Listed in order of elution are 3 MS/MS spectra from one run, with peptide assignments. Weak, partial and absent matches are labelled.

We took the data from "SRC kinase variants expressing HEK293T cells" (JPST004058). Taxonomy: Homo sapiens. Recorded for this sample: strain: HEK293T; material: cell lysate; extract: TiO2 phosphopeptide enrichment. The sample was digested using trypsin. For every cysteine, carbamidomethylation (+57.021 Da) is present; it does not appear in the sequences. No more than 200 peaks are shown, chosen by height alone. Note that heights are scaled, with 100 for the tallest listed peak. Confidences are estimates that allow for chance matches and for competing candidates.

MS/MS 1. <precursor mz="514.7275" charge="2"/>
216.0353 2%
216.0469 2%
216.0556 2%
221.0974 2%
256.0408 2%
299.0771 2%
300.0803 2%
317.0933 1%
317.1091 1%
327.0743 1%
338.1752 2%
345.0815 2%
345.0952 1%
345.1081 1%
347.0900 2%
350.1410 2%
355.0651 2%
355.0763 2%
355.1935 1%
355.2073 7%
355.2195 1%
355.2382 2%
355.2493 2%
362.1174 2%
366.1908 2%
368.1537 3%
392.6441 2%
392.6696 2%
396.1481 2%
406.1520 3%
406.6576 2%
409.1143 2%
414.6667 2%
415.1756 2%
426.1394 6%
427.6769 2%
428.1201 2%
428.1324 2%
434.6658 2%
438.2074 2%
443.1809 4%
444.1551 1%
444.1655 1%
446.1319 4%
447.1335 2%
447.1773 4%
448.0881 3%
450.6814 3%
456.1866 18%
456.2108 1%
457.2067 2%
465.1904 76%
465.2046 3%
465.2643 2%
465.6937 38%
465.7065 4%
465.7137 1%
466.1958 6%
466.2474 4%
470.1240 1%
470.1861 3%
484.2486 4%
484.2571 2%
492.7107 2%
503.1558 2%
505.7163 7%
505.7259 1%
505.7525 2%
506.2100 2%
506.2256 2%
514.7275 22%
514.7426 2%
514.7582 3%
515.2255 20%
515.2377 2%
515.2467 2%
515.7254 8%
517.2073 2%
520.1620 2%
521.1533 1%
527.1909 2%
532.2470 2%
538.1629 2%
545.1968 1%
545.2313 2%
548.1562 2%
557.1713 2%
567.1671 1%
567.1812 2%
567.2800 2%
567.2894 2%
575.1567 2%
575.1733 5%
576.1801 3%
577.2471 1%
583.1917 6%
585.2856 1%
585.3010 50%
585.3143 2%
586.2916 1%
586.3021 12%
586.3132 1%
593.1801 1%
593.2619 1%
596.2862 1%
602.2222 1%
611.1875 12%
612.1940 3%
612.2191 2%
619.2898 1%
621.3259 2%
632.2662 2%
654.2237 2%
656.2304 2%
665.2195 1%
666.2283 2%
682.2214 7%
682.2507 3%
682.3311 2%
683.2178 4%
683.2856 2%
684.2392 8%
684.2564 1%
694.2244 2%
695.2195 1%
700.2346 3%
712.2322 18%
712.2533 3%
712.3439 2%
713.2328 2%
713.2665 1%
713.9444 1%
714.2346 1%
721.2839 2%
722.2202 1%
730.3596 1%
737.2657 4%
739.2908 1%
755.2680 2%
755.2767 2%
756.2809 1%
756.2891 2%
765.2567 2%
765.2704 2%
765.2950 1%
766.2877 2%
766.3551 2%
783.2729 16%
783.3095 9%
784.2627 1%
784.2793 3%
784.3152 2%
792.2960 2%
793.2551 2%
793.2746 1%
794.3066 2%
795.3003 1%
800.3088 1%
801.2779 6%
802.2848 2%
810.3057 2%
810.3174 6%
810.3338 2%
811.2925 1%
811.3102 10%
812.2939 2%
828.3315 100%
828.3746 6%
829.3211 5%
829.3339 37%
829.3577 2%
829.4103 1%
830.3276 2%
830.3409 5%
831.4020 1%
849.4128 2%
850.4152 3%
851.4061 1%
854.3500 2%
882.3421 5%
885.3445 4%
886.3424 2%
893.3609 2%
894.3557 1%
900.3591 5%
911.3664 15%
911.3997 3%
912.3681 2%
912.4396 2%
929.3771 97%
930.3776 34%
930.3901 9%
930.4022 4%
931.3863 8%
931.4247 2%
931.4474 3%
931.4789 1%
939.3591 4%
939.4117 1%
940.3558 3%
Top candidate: VTY[Phospho]TEHAK
Assignment confidence: 0.99
What each peak is: [(327.07, "internal-TY[Phospho]-H2O"), (338.18, "y3-NH3"), (345.08, "internal-TY[Phospho]"), (355.21, "y3"), (368.15, "internal-TEH"), (406.15, "b6^2"), (406.66, "b6^2+i"), (414.67, "y6^2"), (426.14, "b3-H2O"), (428.12, "internal-TY[Phospho]T-H2O"), (444.16, "b3"), (446.13, "internal-TY[Phospho]T"), (447.13, "internal-TY[Phospho]T+i"), (456.19, "y7-H2O^2"), (465.19, "y7^2"), (465.69, "y7^2+i"), (466.20, "y7^2+2i"), (466.25, "y4-H2O"), (484.25, "y4"), (505.72, "parent-H2O^2"), (506.21, "parent-NH3^2"), (514.73, "parent^2"), (515.23, "parent^2+i"), (515.73, "parent^2+2i"), (517.21, "a4"), (527.19, "b4-H2O"), (545.20, "b4"), (567.29, "y5-H2O"), (575.17, "internal-TY[Phospho]TE"), (576.18, "internal-TY[Phospho]TE+i"), (585.30, "y5"), (586.30, "y5+i"), (611.19, "internal-Y[Phospho]TEH"), (612.19, "internal-Y[Phospho]TEH+i"), (656.23, "b5-H2O"), (783.31, "a6"), (784.32, "a6+i"), (810.32, "y6-H2O"), (811.31, "b6"), (828.33, "y6"), (829.33, "y6+i"), (882.34, "b7"), (911.37, "y7-H2O"), (912.37, "y7-H2O+i"), (929.38, "y7"), (930.38, "y7+i"), (931.39, "y7+2i")]

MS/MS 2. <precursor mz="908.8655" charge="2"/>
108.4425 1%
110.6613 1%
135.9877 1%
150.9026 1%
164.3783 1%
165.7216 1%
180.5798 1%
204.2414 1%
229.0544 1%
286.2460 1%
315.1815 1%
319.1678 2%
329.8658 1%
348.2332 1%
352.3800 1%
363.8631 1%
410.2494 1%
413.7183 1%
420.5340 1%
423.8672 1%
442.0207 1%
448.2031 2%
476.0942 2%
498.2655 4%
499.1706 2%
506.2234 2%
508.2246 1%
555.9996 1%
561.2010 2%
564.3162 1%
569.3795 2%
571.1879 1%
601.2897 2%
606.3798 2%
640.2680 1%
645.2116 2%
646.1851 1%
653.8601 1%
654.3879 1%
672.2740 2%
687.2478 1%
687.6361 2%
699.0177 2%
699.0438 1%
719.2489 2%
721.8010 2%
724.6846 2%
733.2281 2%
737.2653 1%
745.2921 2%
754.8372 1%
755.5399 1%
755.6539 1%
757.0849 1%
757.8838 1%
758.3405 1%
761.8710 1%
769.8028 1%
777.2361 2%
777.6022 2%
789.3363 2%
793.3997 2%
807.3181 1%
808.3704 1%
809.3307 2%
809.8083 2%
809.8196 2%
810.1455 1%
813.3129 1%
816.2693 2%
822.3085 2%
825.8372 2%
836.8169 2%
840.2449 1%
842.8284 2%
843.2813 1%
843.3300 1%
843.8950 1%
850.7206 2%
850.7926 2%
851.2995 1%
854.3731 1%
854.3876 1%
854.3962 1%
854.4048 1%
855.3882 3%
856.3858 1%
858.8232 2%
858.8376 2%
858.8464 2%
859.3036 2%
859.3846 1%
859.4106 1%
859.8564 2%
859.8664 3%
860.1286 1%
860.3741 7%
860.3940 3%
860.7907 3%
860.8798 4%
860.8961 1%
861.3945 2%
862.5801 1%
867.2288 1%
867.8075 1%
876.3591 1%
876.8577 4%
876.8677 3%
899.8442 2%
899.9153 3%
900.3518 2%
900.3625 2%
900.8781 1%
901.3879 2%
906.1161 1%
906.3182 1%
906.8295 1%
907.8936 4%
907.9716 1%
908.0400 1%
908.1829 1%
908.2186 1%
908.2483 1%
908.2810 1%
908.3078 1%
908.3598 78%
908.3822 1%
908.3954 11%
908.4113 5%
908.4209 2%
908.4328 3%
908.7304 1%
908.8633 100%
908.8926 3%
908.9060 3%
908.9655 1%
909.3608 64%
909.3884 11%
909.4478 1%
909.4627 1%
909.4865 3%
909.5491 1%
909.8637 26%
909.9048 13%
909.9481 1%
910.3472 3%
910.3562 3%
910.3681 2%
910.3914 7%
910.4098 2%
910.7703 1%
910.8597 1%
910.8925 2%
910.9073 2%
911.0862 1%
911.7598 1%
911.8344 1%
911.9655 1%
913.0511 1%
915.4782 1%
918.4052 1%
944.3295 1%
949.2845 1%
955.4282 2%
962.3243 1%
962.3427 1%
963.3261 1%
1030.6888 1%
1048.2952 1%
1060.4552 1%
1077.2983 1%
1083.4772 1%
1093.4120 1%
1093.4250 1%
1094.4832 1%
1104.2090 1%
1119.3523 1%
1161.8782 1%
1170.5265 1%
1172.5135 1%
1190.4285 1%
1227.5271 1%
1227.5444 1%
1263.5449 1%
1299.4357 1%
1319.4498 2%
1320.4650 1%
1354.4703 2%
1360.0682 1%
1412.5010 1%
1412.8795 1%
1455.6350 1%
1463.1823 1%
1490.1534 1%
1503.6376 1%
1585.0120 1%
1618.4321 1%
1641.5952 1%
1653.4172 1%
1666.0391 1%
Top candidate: TPM[Oxidation]Y[Phospho]GSQTPMYGSGSR selected as M+1
Assignment confidence: 0.40
Alternative assignments: T[Phospho]PM[Oxidation]YGSQTPMYGSGSR selected as M+1 (0.10)
These differ only in where the modification sits.
What each peak is, taking the likeliest candidate: [(319.17, "y3"), (646.19, "b5"), (733.23, "b6"), (843.28, "b7-H2O"), (854.39, "y8"), (855.39, "y8+i"), (856.39, "y8+2i"), (859.38, "parent-H3PO4^2"), (876.36, "parent-CH4SO^2"), (876.86, "parent-CH4SO^2+i"), (876.87, "parent-CH4SO^2+i"), (899.84, "parent-NH3^2"), (900.35, "parent-NH3^2+i"), (908.36, "parent^2"), (944.33, "b8-H2O"), (955.43, "y9"), (962.32, "b8"), (963.33, "b8+i"), (1083.48, "y10"), (1170.53, "y11"), (1190.43, "b10"), (1227.54, "y12"), (1641.60, "b15")]

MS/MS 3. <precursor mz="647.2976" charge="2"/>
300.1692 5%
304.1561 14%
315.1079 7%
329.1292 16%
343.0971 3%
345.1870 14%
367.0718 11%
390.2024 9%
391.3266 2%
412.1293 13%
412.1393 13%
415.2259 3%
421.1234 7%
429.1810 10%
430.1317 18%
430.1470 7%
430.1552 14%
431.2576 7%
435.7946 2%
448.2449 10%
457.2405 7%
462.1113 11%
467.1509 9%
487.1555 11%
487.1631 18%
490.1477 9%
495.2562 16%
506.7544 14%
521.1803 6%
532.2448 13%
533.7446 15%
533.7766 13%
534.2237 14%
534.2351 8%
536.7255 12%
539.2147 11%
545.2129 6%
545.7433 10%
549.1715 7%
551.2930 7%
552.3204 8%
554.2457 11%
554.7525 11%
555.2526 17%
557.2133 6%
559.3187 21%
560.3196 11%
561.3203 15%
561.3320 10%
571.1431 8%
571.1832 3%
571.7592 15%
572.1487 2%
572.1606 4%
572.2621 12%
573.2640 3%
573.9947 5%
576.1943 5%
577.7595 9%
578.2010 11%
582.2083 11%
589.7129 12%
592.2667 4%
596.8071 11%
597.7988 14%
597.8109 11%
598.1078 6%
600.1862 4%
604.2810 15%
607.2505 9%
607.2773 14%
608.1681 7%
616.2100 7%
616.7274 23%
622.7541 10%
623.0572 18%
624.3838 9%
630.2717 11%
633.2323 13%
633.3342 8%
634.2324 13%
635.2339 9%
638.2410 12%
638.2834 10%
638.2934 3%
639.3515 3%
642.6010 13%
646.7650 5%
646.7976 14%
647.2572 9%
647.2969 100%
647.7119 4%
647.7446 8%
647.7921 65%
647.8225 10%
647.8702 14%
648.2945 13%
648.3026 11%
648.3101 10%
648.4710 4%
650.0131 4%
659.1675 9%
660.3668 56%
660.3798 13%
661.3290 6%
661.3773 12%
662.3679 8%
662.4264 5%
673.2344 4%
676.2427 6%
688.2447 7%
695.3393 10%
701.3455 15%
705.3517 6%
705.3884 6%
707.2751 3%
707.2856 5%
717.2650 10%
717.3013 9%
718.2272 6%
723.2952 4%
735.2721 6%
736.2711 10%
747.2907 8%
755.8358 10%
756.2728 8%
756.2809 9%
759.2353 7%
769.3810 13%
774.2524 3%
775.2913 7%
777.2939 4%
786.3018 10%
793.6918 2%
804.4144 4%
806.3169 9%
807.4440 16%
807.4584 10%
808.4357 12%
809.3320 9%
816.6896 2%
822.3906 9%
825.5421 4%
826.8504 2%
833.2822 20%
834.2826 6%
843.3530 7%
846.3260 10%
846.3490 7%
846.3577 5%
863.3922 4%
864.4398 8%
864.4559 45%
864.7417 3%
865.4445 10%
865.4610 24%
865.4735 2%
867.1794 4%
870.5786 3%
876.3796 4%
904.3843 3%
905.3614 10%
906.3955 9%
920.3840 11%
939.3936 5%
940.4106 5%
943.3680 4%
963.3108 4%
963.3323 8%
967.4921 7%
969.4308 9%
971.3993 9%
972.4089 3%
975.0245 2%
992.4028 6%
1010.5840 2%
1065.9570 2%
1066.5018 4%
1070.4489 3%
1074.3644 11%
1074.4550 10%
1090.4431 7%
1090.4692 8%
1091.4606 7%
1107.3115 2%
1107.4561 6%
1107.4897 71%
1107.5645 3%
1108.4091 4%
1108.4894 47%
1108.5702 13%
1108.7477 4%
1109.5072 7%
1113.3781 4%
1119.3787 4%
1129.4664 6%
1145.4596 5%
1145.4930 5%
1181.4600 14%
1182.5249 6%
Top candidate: SVY[Phospho]GFTGAQVGK
Assignment confidence: 0.99
What each peak is: [(412.13, "b3-H2O"), (430.13, "b3"), (431.26, "y4"), (487.16, "b4"), (545.74, "y10-NH3^2"), (549.17, "internal-Y[Phospho]GFT"), (554.25, "y10^2"), (554.75, "y10^2+i"), (559.32, "y6"), (560.32, "y6+i"), (616.21, "b5-H2O"), (634.23, "b5"), (635.23, "b5+i"), (638.28, "parent-H2O^2"), (647.30, "parent^2"), (660.37, "y7"), (707.28, "a6"), (717.27, "b6-H2O"), (735.27, "b6"), (807.44, "y8"), (864.46, "y9"), (865.46, "y9+i"), (1090.47, "b10"), (1107.49, "y10"), (1108.49, "y10+i"), (1129.47, "b11-H2O")]